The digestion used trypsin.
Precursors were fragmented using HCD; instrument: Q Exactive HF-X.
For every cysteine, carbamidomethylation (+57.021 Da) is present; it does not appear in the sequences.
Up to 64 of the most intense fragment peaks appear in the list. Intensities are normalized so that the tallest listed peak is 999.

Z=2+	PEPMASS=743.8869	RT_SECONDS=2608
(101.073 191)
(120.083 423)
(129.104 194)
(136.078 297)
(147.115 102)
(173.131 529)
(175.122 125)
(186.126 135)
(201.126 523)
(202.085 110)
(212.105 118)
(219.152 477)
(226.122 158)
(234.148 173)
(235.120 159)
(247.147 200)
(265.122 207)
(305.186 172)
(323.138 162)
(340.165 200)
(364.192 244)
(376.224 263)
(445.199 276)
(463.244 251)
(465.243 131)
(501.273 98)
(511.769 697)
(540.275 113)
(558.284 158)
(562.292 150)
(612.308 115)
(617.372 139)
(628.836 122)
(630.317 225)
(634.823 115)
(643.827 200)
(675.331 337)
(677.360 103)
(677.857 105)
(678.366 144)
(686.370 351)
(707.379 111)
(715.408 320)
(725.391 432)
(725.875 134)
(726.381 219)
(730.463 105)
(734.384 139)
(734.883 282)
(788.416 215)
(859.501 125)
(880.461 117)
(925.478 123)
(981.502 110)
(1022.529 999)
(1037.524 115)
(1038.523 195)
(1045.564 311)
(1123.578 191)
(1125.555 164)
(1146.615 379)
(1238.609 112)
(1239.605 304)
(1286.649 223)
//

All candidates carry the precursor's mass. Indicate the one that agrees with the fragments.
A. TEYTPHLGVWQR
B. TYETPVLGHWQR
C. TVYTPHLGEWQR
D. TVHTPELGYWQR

TVYTPHLGEWQR, candidate C.

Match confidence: 0.99
Interpreted peaks: Imm-Q at 101.073, Imm-Y at 136.078, a2 at 173.131, y1 at 175.122, b2 at 201.126, b3 at 364.192, y7²⁺ at 463.244, b4 at 465.243, y8²⁺ at 511.769, b5 at 562.292, y10-H2O²⁺ at 634.823, y10²⁺ at 643.827, y5 at 675.331, prec-H2O²⁺ at 734.883, y6 at 788.416, y7 at 925.478, y8 at 1022.529, y9 at 1123.578, y10 at 1286.649